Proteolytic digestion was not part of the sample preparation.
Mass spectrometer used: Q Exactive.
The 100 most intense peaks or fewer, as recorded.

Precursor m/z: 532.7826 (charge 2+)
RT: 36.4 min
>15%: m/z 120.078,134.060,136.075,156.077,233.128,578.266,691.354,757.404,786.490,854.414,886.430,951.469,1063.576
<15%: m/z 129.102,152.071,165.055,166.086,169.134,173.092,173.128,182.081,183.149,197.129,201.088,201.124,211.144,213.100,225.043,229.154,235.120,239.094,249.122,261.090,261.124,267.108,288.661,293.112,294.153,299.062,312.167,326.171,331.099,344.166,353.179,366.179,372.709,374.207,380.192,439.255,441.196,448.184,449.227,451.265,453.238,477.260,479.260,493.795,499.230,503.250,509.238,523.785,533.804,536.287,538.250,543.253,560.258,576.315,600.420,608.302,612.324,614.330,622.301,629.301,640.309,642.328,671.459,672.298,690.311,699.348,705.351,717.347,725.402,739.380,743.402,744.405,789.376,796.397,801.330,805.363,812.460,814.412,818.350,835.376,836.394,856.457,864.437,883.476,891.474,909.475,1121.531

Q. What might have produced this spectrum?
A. LPYLEHVGH [confident]

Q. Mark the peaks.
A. 156.08 y1 +H, 213.10 y2 +G, 312.17 y3 +V, 449.23 y4 +H, 578.27 y5 +E, 691.35 y6 +L, 854.41 y7 +Y, 951.47 y8 +P, 211.14 b2 +LP, 374.21 b3 +Y, 909.48 b8, 560.26 y5-18, 891.47 b8-18, 183.15 a2, 366.18 internal-EHV, 380.19 internal-LEH, 479.26 internal-LEHV, 503.25 internal-PYLE, 543.25 internal-YLEH, 640.31 internal-PYLEH, 739.38 internal-PYLEHV, 136.08 immonium Y